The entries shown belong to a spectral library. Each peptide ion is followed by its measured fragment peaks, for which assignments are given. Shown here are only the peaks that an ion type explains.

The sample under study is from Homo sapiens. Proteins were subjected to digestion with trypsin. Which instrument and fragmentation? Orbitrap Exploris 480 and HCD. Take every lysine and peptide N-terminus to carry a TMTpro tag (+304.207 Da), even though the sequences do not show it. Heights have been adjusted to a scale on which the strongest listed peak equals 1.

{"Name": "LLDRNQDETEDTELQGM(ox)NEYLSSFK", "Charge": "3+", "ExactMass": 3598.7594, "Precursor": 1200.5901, "masses": [136.0759,242.1494,244.0930,305.2149,418.2989,451.3197,531.3834,598.3876,646.4095,685.4182,754.4409,772.4526,817.4045,817.8998,867.9239,885.5350,932.4487,1048.6049,1159.6395,1633.7981,1634.8024,1835.8929,1863.8964], "heights": [0.208,0.097,0.164,0.240,0.234,0.612,0.184,0.430,0.280,0.343,0.092,1.000,0.247,0.326,0.168,0.402,0.212,0.190,0.337,0.184,0.231,0.118,0.106], "annotation": ["imm. Y","internal LQ","internal QD","cleaved tag","b1","y1","b2","y2","b3","y3","y4-H2O","y4","b11++","b11++ isotope","b12++","y5","b13++","y6","b7","b11","b11 isotope","a13","b13"]}
Estimated probability: 0.99

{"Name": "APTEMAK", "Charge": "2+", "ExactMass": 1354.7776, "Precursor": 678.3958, "masses": [305.2144,348.2567,376.2515,451.3198,522.3570,653.3979,703.3954,980.5443], "heights": [1.000,0.422,0.751,0.486,0.192,0.092,0.110,0.262], "annotation": ["cleaved tag","a1","b1","y1","y2","y3","b4","y6"]}
Estimated probability: 0.98